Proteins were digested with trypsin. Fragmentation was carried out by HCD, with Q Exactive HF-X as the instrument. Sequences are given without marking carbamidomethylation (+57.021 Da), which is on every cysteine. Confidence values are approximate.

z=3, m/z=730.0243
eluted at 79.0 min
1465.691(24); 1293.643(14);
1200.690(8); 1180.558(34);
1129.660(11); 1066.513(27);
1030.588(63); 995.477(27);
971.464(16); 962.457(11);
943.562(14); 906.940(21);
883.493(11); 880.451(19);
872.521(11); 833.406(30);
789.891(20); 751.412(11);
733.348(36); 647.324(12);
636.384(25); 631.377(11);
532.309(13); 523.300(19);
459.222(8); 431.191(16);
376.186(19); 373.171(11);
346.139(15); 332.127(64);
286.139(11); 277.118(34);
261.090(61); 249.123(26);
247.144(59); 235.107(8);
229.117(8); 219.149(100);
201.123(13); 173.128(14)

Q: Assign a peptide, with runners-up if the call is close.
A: VFEFSLGDLNADEDLGYRK
Posterior probability: 0.99

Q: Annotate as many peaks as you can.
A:
ion	m/z
a(2)	219.149
b(2)	247.144
y(13)^2	733.348
int FE	277.118
y(10)	1180.558
y(15)^2	833.406
y(8)	995.477
y(9)	1066.513
int FE-CO	249.123
y(5)	636.384
y(13)	1465.691
y(16)^2	906.940
y(14)^2	789.891
b(3)	376.186
y(7)	880.451
y(4)	523.300
y(17)^2	971.464
y(11)	1293.643
int SL-CO	173.128
int SL	201.123
y(11)^2	647.324
y(6)	751.412
int LGD	286.139
y(17)-H2O^2	962.457
int SLGD	373.171
int FS	235.107
int DL	229.117

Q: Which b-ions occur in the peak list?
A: b2 and b3.